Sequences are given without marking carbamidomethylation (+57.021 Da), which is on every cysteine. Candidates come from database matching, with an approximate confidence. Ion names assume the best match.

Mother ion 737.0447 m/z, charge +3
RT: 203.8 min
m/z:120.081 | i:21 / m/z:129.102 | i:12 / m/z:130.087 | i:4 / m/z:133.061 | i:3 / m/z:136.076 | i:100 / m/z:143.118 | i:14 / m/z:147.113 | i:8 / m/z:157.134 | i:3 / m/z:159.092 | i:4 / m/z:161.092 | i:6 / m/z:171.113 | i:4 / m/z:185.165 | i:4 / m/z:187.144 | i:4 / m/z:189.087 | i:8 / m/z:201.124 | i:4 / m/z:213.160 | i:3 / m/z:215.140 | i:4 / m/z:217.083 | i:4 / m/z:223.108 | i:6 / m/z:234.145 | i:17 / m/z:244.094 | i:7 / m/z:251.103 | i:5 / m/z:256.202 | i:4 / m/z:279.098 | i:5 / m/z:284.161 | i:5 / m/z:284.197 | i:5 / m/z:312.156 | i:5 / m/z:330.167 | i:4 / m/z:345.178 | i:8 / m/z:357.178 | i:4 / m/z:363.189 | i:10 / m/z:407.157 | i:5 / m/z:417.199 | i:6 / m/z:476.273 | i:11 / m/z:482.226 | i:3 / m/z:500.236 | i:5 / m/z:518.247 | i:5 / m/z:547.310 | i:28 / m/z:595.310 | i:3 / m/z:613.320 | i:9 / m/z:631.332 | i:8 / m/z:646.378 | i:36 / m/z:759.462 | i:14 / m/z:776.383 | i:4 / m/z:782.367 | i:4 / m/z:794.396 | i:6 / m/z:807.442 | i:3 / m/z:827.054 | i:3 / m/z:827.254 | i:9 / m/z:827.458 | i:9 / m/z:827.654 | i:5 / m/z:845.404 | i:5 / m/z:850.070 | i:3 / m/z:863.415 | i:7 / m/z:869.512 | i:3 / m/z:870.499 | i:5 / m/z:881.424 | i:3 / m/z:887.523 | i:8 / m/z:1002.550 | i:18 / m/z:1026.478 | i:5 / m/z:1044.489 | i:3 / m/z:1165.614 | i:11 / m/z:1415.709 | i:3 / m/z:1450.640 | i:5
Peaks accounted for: 136.08 imm Y | 646.38 y6 | 547.31 y5 | 1002.55 y9 | 234.15 y2 | 759.46 y7 | 143.12 int. VA-CO | 129.10 y1-H2O | 1165.61 y10 | 476.27 y4 | 363.19 y3 | 613.32 b6-H2O | 189.09 b2 | 887.52 y8 | 345.18 y3-H2O | 147.11 y1 | 631.33 b6 | 863.42 b8-H2O | 244.09 int. DQ | 417.20 b4 | 223.11 int. YS-CO | 161.09 a2 | 794.40 b7 | 251.10 int. YS | 500.24 b5-H2O | 312.16 int. LDT-H2O | 1026.48 b9-H2O | 518.25 b5 | 284.20 int. LVA | 279.10 int. YD | 870.50 y8-NH3 | 407.16 int. YDQ | 284.16 b3-H2O | 1450.64 b12 | 215.14 int. TI | 201.12 int. SL | 171.11 int. VA | 776.38 b7-H2O | 185.17 int. LV-CO | 130.09 y1-NH3 | 330.17 int. LDT | 187.14 int. TI-CO | 217.08 int. DT | 357.18 int. DQL | 1044.49 b9 | 213.16 int. LV | 881.42 b8 | 1415.71 y12 | 869.51 y8-H2O
Candidate: TSLDTIYSYYDQLVALESK
How sure: secure, 99%
Mods: none
Elemental formula: C100H153N21O35
Monoisotopic mass: 2208.0838 Da
Error: +12.9 ppm
Share of listed intensity explained: 85%
Bond coverage: 16 of 18
Source protein: BRO1 domain-containing protein (A0A8R1WH06)
Species: Bombyx mori
Measured neutral mass: 2208.112 Da
Order not shown by the fragments: T1-S2, L3-D4

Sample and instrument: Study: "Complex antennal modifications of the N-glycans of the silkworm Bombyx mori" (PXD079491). Organism of origin: Bombyx mori. Experimental condition: extract: HILIC glycopeptide enrichment, trypsin in-solution digest. The digest was prepared with trypsin. For these measurements the instrument was Q Exactive HF and fragmentation was done by HCD.